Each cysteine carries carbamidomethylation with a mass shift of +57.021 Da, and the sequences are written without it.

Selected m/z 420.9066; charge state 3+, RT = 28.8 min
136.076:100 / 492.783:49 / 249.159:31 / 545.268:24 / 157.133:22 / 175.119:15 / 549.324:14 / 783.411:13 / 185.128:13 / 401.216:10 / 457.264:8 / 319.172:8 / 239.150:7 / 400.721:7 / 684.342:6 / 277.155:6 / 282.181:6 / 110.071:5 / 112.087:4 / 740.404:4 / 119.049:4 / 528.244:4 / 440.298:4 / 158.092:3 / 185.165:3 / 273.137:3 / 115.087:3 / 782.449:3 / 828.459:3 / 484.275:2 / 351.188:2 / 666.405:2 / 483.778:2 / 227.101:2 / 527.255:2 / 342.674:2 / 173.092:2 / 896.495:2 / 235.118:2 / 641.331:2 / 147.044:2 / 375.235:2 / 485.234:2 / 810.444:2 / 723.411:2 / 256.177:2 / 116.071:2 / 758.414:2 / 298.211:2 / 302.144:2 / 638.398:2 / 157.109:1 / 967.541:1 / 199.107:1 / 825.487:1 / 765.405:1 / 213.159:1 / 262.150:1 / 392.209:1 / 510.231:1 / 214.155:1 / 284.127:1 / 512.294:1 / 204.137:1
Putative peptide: YLAIVRPEGSR (0.99)
Mods: none
Molecular formula: C56H93N17O16
Monoisotopic mass: 1259.6986 Da
Precursor mass error: -0.5 ppm
Share of listed intensity explained: 83%
Backbone bonds with an ion: 9 of 10
Measured neutral mass: 1259.698 Da
Ions assigned:
m/z 175.119: y1
m/z 262.150: y2
m/z 319.172: y3
m/z 545.268: y5
m/z 273.137: y5++
m/z 351.188: y6++
m/z 400.721: y7++
m/z 457.264: y8++
m/z 492.783: y9++
m/z 549.324: y10++
m/z 277.155: b2
m/z 157.109: y1-H2O
m/z 158.092: y1-NH3
m/z 302.144: y3-NH3
m/z 527.255: y5-H2O
m/z 528.244: y5-NH3
m/z 684.342: y6-NH3
m/z 342.674: y6-NH3++
m/z 783.411: y7-NH3
m/z 392.209: y7-NH3++
m/z 896.495: y8-NH3
m/z 483.778: y9-H2O++
m/z 249.159: a2
m/z 157.133: internal LA-CO
m/z 185.128: internal LA
m/z 185.165: internal IV-CO
m/z 199.107: internal PE-CO
m/z 213.159: internal IV
m/z 227.101: internal PE
m/z 256.177: internal VR
m/z 298.211: internal LAI
m/z 440.298: internal AIVR
m/z 112.087: immonium R-NH3
m/z 136.076: immonium Y
m/z 484.275: y9-H2O++ M+1

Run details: Sample details: run type: standard. Which fragmentation method? HCD. The sample consists of synthetic peptides.